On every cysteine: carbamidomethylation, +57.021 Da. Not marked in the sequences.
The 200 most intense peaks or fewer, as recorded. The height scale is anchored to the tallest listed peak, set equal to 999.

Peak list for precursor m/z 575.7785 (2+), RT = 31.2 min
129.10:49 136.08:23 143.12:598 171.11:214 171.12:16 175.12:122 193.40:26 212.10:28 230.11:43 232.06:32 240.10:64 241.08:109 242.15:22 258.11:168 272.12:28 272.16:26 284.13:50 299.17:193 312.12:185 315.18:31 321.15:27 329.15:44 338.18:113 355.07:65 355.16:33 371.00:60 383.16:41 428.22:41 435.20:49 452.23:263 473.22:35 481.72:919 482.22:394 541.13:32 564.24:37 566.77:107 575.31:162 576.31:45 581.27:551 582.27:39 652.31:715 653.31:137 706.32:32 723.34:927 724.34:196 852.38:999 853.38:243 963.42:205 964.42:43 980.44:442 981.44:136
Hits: {"GIQEAAENYR": "99%"}
Modified residues: none | Chemical formula: C48H75N15O18 | Calculated monoisotopic mass: 1149.5415 Da | Precursor error: +0.9 ppm | Matched intensity: 88% | Cleavages seen: 8 of 9 | Protein: Probable E3 ubiquitin-protein ligase TRIML2 (TRIML2, Q8N7C3) | Location: 54-63 | Organism: Homo sapiens | Neutral mass: 1149.542 Da | Order not fixed by the main ion series: G1-I2
Peak assignments: immonium Y (136.08) | a2 (143.12) | b2 (171.11) | y1 (175.12) | QE-CO internal (230.11) | QE-H2O internal (240.10) | IQ internal (242.15) | QE internal (258.11) | EAA internal (272.12) | b3 (299.17) | y2-NH3 (321.15) | QEA internal (329.15) | y2 (338.18) | y3-NH3 (435.20) | y3 (452.23) | y8-H2O^2 (481.72) | y8-H2O^2 iso1 (482.22) | y4-NH3 (564.24) | precursor-H2O^2 (566.77) | y4 (581.27) | y4 iso1 (582.27) | y5 (652.31) | y5 iso1 (653.31) | y6-NH3 (706.32) | y6 (723.34) | y6 iso1 (724.34) | y7 (852.38) | y7 iso1 (853.38) | y8-NH3 (963.42) | y8-NH3 iso1 (964.42) | y8 (980.44) | y8 iso1 (981.44)

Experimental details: The sample was obtained from Homo sapiens. Fragmentation: HCD.